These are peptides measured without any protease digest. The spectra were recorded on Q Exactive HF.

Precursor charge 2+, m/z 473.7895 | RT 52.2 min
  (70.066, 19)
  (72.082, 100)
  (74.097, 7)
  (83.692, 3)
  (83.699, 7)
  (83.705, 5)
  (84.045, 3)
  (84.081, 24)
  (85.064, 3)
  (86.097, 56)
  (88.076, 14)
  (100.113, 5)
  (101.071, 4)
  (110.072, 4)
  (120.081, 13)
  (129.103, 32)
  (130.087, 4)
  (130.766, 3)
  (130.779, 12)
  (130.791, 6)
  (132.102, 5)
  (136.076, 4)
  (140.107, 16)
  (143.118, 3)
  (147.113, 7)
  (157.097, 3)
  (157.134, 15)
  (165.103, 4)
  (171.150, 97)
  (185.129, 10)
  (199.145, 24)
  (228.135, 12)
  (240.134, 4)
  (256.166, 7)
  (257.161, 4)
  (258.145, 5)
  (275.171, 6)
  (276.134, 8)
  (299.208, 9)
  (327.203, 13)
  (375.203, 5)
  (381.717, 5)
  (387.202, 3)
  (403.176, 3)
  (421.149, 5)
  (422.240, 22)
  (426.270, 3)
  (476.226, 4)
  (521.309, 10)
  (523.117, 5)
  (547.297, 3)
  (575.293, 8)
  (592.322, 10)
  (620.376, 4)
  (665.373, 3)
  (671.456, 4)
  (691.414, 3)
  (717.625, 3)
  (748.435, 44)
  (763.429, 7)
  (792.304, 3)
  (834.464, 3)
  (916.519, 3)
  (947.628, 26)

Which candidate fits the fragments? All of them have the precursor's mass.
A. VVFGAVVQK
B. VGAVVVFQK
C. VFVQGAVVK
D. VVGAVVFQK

Chosen: D (VVGAVVFQK).

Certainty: firm, 99%
What each peak is: {"y1": 147.113, "y2": 275.171, "y3": 422.240, "y4": 521.309, "y5": 620.376, "y6": 691.414, "y7": 748.435, "b2": 199.145, "b3": 256.166, "b4": 327.203, "b5": 426.270, "y1-H2O": 129.103, "y1-NH3": 130.087, "y2-H2O": 257.161, "y2-NH3": 258.145, "a2": 171.150, "a4": 299.208, "int. VG": 157.097, "int. VGA": 228.135, "int. FQ": 276.134, "int. VFQ": 375.203, "Imm-V": 72.082, "Imm-Q-NH3": 84.045, "Imm-K-NH3": 84.081, "Imm-Q": 101.071, "Imm-F": 120.081}